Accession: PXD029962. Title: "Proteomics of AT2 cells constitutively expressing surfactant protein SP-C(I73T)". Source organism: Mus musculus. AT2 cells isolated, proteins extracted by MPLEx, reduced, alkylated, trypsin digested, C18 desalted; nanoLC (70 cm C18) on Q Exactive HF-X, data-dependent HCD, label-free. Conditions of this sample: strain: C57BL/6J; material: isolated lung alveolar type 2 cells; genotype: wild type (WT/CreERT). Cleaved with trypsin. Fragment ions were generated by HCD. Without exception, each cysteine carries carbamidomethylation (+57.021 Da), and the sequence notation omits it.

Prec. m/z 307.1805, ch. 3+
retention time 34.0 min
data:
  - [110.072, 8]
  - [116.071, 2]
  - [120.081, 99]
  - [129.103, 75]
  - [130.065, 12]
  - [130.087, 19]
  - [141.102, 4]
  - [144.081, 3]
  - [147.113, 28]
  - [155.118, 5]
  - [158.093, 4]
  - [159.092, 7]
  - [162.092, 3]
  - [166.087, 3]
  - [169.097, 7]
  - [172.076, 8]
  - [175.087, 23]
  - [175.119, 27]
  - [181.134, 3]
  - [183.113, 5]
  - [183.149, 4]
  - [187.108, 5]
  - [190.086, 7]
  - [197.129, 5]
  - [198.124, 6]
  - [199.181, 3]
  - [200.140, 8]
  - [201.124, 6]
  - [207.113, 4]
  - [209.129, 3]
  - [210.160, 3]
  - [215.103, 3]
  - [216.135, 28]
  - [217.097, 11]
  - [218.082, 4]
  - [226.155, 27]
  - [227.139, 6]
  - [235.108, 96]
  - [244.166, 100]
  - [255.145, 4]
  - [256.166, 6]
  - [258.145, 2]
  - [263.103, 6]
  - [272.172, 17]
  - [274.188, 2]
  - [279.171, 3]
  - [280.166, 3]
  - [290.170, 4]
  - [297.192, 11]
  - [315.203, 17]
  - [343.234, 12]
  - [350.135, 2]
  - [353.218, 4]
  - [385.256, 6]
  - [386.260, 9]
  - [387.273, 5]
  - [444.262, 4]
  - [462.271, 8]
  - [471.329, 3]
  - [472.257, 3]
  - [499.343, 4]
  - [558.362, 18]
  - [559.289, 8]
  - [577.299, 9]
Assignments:
  244.166 y2
  120.081 F immonium
  129.103 y1-H2O
  147.113 y1
  226.155 y2-H2O
  130.087 y1-NH3
  558.362 y5
  315.203 SKV internal
  343.234 y3
  297.192 SKV-H2O internal
  577.299 b5
  559.289 b5-H2O
  462.271 FSKV internal
  227.139 y2-NH3
  187.108 a2
  353.218 y6^2
  215.103 b2
  471.329 y4
  350.135 DFS internal
Rank 1: VDFSKVPK
Match probability: 0.99
Runners-up: -
Chemical formula: C43H70N10O12
Monoisotopic mass: 918.5175 Da
Share of listed intensity explained: 54%
Observed mass: 918.520 Da
Residues whose order the peaks leave open: V1-D2